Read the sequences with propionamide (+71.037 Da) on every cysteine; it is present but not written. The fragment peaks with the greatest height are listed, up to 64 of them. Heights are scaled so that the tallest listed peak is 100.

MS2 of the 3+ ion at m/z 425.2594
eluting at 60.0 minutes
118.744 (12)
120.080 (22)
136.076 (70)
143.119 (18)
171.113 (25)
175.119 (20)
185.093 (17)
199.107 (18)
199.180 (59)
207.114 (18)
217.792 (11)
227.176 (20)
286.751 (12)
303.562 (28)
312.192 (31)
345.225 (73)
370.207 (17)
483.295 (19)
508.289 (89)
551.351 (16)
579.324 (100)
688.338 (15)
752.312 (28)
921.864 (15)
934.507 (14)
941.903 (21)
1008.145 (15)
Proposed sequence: LLLGAGAVAYGIR (99%)
PTMs: none
Mass error: +0.8 ppm
Bonds covered: 6 of 12
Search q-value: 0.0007
Protein match: Prohibitin-2 (PHB2, Q2HJ97)
Measured neutral mass: 1272.756 Da
Order taken from the database: G4-V8, G11-I12
What each peak is: y5 579.324, y4 508.289, y3 345.225, imm. Y 136.076, a2 199.180, internal LG 171.113, b2 227.176, y1 175.119, internal LG-CO 143.119, y10 934.507

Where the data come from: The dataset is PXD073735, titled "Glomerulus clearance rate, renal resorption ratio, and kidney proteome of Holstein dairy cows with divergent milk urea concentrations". Sample from Bos taurus. Cleavage enzyme: trypsin. Spectra were acquired on Q Exactive HF.